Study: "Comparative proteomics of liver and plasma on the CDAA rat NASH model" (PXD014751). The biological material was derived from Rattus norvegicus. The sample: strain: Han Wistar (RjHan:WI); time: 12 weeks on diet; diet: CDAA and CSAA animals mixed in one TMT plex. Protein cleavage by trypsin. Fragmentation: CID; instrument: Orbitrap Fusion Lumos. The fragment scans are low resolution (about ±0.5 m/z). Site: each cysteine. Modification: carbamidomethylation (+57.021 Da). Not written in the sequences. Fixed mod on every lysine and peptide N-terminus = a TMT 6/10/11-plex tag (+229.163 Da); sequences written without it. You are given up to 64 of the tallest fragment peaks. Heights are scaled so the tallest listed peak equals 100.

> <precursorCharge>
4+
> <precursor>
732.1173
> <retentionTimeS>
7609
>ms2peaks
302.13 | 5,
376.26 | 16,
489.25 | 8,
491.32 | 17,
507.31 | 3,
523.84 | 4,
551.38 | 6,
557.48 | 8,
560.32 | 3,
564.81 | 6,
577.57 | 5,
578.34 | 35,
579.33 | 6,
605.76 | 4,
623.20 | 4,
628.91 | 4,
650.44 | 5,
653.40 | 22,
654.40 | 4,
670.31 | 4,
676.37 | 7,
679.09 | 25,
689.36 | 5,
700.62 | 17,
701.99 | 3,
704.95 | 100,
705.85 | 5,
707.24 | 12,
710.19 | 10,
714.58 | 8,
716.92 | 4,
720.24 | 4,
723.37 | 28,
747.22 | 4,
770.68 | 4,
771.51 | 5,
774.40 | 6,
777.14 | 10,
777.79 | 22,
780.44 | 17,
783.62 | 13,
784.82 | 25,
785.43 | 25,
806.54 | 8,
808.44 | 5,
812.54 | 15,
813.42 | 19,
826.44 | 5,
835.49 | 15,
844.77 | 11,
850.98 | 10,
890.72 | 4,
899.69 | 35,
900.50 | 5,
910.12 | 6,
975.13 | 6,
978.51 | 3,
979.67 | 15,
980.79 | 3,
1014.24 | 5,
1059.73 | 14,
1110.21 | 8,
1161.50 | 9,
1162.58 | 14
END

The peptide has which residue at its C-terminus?
K, that is, lysine.

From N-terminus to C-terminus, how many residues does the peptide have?
The peptide is 18 residues long.

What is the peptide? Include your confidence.
YAEKYNEVLTQCCTESDK - 99%

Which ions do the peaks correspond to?
376.26,y_1+
491.32,y_2+
560.32,y_3-H2O+
564.81,y_7++
578.34,y_3+
579.33,y_3+ M+1
628.91,y_8++
679.09,b_7++ or y_9++
689.36,y_4-H2O+
707.24,y_4+
784.82,b_9++
808.44,y_5+
835.49,b_10++
899.69,b_11++
979.67,b_12++ or y_14-H2O++
1059.73,b_13++
1110.21,b_14++

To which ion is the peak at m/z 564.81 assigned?
Assignment for m/z 564.81: y_7++, i.e. the last 7 residues (CCTESDK), charge 2+.